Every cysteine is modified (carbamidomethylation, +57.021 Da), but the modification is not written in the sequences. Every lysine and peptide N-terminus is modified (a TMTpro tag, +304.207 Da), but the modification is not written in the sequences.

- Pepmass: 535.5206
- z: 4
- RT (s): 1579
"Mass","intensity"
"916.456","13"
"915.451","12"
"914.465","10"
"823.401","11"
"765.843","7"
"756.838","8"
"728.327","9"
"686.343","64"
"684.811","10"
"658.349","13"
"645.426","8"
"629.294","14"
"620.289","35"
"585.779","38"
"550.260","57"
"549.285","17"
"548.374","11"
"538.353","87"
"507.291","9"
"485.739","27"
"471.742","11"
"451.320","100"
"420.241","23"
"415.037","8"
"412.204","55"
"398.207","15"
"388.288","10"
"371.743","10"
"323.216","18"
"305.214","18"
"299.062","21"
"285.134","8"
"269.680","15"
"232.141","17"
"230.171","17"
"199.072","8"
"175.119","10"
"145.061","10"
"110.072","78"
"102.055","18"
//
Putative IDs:
1) DEHHFEASESGASK	very high, 99%
Modified residues: only the fixed ones | Molecular formula: C79[13C]14H141N21[15N]4O32 | Matched intensity: 78% | Cleavages seen: 11 of 13 | Termini: one end was not made by the enzyme | Order not shown by the fragments: E9-G11
Assignments: [(451.320, "y1"), (538.353, "y2"), (110.072, "imm. H"), (686.343, "b3"), (550.260, "b6^2+"), (412.204, "b4^2+"), (585.779, "b7^2+"), (620.289, "b8-H2O^2+"), (485.739, "b5^2+"), (420.241, "b1"), (305.214, "cleaved tag"), (102.055, "imm. E"), (549.285, "b2"), (269.680, "y2^2+"), (629.294, "b8^2+"), (658.349, "a3"), (823.401, "b4"), (684.811, "b9-H2O^2+"), (145.061, "int SG"), (728.327, "b10-H2O^2+"), (756.838, "b11-H2O^2+"), (285.134, "int HF"), (765.843, "b11^2+")]

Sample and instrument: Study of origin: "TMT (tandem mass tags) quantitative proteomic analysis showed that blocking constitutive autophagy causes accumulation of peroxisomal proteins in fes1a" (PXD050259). Organism of origin: Arabidopsis thaliana. Conditions of this sample: material: seedlings; medium: MS solid medium. Cleavage enzyme: trypsin. For these measurements the instrument was Q Exactive HF and fragmentation was done by HCD.